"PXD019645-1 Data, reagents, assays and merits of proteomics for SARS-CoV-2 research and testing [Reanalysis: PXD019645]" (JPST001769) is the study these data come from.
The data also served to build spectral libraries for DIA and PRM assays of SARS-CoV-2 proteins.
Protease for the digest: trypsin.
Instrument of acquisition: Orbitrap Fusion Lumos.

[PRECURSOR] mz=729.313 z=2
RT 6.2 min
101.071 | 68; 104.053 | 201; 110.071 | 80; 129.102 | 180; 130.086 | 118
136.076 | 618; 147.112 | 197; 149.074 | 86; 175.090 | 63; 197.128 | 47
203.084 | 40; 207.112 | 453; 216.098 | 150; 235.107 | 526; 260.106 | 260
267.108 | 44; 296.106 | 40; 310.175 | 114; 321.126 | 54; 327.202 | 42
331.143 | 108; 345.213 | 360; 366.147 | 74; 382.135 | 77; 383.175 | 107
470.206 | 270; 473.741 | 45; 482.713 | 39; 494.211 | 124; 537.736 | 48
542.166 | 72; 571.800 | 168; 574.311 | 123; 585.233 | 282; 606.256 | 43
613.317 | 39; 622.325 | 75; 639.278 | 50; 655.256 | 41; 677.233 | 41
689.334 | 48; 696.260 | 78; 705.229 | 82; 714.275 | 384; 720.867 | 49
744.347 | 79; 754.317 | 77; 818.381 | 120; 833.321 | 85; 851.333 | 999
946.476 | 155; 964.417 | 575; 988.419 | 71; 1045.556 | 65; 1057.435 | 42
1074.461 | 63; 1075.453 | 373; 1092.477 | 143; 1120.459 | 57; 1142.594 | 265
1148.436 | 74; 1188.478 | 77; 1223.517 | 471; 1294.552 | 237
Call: YAMQLHEDC[Carbamidomethyl]YK 99%
Modified residues: carbamidomethylation on C9 | Molecular formula: C63H92N16O20S2 | Calculated monoisotopic mass: 1456.6115 Da | Share of listed intensity explained: 74% | Measured neutral mass: 1456.611 Da
Fragment matches: imm(Q) (101.071); imm(M) (104.053); imm(H) (110.071); y1-H2O (129.102); y1-NH3 (130.086); imm(Y) (136.076); y1 (147.112); int AM-CO (175.090); int AM (203.084); a2 (207.112); b2 (235.107); int MQ (260.106); int HE (267.108); y2 (310.175); int AMQ (331.143); b3 (366.147); int HED (382.135); y3 (470.206); y7 2+ (482.713); b4 (494.211); y8-H2O 2+ (537.736); int HEDC[Carbamidomethyl] (542.166); y4 (585.233); y5-H2O (696.260); y5 (714.275); b6 (744.347); y6-H2O (833.321); y6 (851.333); y7 (964.417); b8 (988.419); y8-H2O (1074.461); y8-NH3 (1075.453); y8 (1092.477); y9 (1223.517); y10 (1294.552)